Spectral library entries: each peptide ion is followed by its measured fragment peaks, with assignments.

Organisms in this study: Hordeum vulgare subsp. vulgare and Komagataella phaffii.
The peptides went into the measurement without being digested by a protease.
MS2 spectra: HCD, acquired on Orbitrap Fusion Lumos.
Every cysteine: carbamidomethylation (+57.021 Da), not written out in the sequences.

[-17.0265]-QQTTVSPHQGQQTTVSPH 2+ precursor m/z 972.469
101.071 <12%> [immonium Q]
110.071 <39%> [immonium H]
156.077 <91%> [y1]
178.226 <41%>
185.092 <12%> [internal SP]
207.124 <18%>
235.119 <100%> [y2-H2O]
240.098 <16%> [b2]
253.130 <99%> [y2]
283.141 <11%>
304.142 <13%>
322.152 <15%> [y3-H2O]
340.163 <35%> [y3]
363.178 <11%> [internal PHQ]
406.173 <28%>
424.184 <58%> [b4-H2O]
442.194 <14%> [b4]
523.251 <27%> [b5-H2O]
610.291 <16%> [y11++]
628.297 <11%> [b6]
658.822 <23%> [y12++]
862.414 <31%> [b8]
879.432 <12%> [y8-H2O]
954.464 <23%> [y9]
963.950 <16%> [parent-NH3++]
977.479 <13%>
990.470 <21%> [b9]
1046.498 <21%>
1064.520 <26%> [y10-H2O]
1065.510 <21%> [y10-NH3]
1082.519 <11%> [y10]
1175.544 <16%> [b11]
1203.542 <12%>
1219.579 <14%> [y11]
1303.610 <12%> [b12]
1316.634 <36%> [y12]
1386.636 <12%> [b13-H2O]
1403.676 <16%> [y13]
1691.822 <13%> [b16]
1692.797 <11%>
Chance of being right: 99%

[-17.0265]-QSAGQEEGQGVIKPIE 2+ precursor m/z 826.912
110.071 <17%>
120.081 <11%>
129.102 <60%>
136.076 <17%>
159.091 <10%>
178.224 <100%>
183.149 <54%> [internal PI-CO]
186.087 <27%> [internal GQ]
211.144 <49%> [internal PI]
213.087 <11%>
224.103 <10%>
226.119 <14%>
226.156 <10%> [internal KP]
241.083 <13%>
242.187 <12%> [internal IK]
257.125 <22%> [internal AGQ]
258.109 <11%> [internal QE]
270.109 <19%> [b3]
298.103 <11%>
327.131 <25%> [b4]
339.240 <11%> [internal IKP]
342.179 <15%> [internal GQGV]
344.158 <34%> [internal SAGQ]
358.198 <90%> [y3]
455.190 <46%> [b5]
486.294 <88%> [y4]
581.294 <10%>
584.234 <46%> [b6]
599.380 <10%> [y5]
609.324 <11%>
713.275 <16%> [b7]
755.473 <12%> [y7]
809.393 <12%>
937.369 <10%> [b10-H2O]
940.548 <28%> [y9]
955.379 <53%> [b10]
1060.979 <13%>
1069.587 <13%> [y10]
1118.492 <14%>
1198.634 <17%> [y11]
Chance of being right: 99%

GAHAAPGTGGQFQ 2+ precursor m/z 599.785
101.071 <9%> [a2]
110.071 <13%> [immonium H]
120.081 <68%> [immonium F]
129.102 <7%>
130.050 <47%> [y1-NH3]
147.077 <100%> [y1]
186.088 <9%> [internal GQ]
243.109 <10%> [internal GGQ]
266.125 <27%> [b3]
277.119 <17%> [y2-NH3]
294.145 <90%> [y2]
309.166 <8%> [a4]
337.162 <49%> [b4]
351.670 <9%> [b9-H2O++]
360.676 <10%> [b9++]
380.201 <16%>
387.198 <8%>
388.695 <10%>
389.188 <12%> [b10++]
408.200 <100%> [b5]
422.200 <7%> [y3]
453.215 <11%> [b11++]
498.231 <32%> [internal PGTGGQ]
519.234 <7%>
526.751 <7%> [b12++]
562.273 <8%> [b7]
569.269 <7%>
617.306 <10%>
627.292 <7%>
645.303 <19%>
663.319 <23%> [b8]
720.342 <18%> [b9]
777.364 <20%> [b10]
791.368 <29%> [y8]
794.391 <11%>
877.426 <9%> [a11]
887.408 <8%> [b11-H2O]
905.420 <86%> [b11]
1024.494 <10%> [a12]
1052.487 <26%> [b12]
Chance of being right: 99%

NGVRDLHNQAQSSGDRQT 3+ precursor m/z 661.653
101.070 <15%> [immonium Q]
110.071 <52%> [immonium H]
127.039 <22%>
129.102 <27%>
145.049 <18%>
178.228 <29%>
243.109 <14%> [internal NQ]
382.712 <23%>
396.710 <40%> [b7++]
404.226 <19%> [y3]
453.732 <66%> [b8++]
462.245 <35%>
503.765 <18%>
509.248 <22%> [b9-NH3++]
517.761 <77%> [b9++]
542.269 <71%> [b5]
544.767 <18%> [b10-NH3++]
553.281 <55%> [b10++]
576.279 <23%> [y5]
617.308 <41%> [b11++]
630.301 <20%>
644.292 <16%>
650.305 <24%>
652.786 <15%>
653.287 <20%>
655.352 <38%> [b6]
655.645 <16%> [parent-H2O+++]
655.980 <84%> [parent-NH3+++]
663.310 <45%> [y6]
664.802 <19%> [y12++]
721.343 <25%> [y13++]
732.342 <14%>
750.340 <100%> [y7]
792.409 <40%> [b7]
861.376 <25%> [y8-NH3]
878.398 <79%> [y8]
906.458 <17%> [b8]
949.435 <85%> [y9]
1077.501 <29%> [y10]
1191.535 <30%> [y11]
Chance of being right: 99%

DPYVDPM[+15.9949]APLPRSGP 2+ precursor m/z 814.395
136.076 <63%> [immonium Y]
178.216 <6%>
185.092 <16%> [a2]
196.061 <5%>
213.087 <30%> [b2]
233.129 <6%> [internal PY-CO]
235.144 <7%> [internal YV-CO]
245.096 <10%> [internal PM[+15.9949]]
261.124 <8%> [internal PY]
263.140 <3%> [internal YV]
316.133 <9%> [internal PM[+15.9949]A]
358.141 <9%> [b3-H2O]
360.125 <3%> [internal DPM[+15.9949]]
360.192 <4%> [internal PYV]
376.151 <65%> [b3]
378.168 <4%> [internal YVD]
431.160 <6%> [internal DPM[+15.9949]A]
447.225 <8%> [a4]
475.220 <20%> [b4]
487.776 <4%> [y10-CH4SO++]
496.253 <4%> [y5-NH3]
513.279 <25%> [y5]
519.775 <20%> [y10++]
526.272 <3%> [internal PM[+15.9949]APL]
590.247 <17%> [b5]
626.362 <3%> [y6]
723.416 <56%> [y7]
794.454 <24%> [y8]
877.485 <6%> [y9-CH4SO]
905.374 <3%> [b8]
941.488 <7%> [y9]
974.543 <98%> [y10-CH4SO]
1038.541 <100%> [y10]
1089.568 <29%> [y11-CH4SO]
1135.551 <3%> [y11-H2O]
1153.566 <39%> [y11]
1188.636 <10%> [y12-CH4SO]
1252.634 <14%> [y12]
1351.695 <3%> [y13-CH4SO]
1415.694 <3%> [y13]
Chance of being right: 99%